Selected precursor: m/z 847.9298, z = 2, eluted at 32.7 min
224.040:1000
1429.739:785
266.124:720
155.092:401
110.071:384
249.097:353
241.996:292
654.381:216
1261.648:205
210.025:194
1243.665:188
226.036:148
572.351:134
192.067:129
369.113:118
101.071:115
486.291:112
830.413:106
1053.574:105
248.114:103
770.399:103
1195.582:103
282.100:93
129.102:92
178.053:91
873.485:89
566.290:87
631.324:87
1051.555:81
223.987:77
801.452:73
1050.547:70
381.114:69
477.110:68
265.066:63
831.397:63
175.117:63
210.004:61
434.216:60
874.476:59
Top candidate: HQPAPYQSVDVLGAGR - 70%; else other - 30%
Peak identities:
y1	175.117
y6	572.351
y9	873.485
y12	1261.648
y12++	631.324
y14	1429.739
b2	266.124
b4	434.216
y12-H2O	1243.665
y15-H2O++	770.399
b2-H2O	248.114
b2-NH3	249.097
Imm-Q	101.071
Imm-H	110.071

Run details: Protein cleavage by trypsin. MS used: Q Exactive HF.